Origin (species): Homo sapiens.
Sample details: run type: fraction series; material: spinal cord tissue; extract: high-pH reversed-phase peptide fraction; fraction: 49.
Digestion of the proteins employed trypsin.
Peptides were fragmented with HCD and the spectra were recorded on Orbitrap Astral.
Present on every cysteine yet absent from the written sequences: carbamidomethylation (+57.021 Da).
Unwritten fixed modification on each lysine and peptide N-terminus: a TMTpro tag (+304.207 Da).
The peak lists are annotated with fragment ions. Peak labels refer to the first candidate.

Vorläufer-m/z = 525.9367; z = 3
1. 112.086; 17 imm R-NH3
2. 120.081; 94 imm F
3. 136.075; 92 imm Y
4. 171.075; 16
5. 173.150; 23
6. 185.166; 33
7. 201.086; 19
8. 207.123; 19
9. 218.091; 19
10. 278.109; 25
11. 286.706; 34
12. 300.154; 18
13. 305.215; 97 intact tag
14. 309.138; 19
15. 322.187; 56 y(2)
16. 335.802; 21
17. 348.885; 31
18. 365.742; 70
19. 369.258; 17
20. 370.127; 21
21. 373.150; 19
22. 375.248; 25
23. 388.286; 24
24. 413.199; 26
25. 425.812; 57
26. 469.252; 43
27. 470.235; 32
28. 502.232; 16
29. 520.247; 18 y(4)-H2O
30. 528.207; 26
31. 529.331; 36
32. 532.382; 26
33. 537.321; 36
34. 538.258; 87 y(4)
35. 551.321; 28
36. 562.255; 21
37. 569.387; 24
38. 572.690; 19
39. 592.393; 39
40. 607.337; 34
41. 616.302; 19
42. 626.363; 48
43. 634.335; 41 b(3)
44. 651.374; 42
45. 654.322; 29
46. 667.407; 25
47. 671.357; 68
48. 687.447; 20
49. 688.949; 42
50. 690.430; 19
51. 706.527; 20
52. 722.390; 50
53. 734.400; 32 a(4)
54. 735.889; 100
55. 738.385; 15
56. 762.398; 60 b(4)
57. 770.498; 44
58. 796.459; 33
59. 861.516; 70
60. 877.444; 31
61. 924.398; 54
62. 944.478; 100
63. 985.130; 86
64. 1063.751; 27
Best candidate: VDDQIYSEFR, probable, 90%
Formula: C64[13C]7H107N15[15N]2O23
Monoisotopic mass: 1574.7901 Da
Precursor error: -1.2 ppm
Backbone bonds with an ion: 4 of 9
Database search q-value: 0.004
Protein match: Protein PBDC1 (PBDC1, Q9BVG4)
Location: 67-76
Organism: Homo sapiens
Precursor neutral mass: 1574.788 Da
Stretches of unproven order: V1-D3, I5-Y6, S7-E8, F9-R10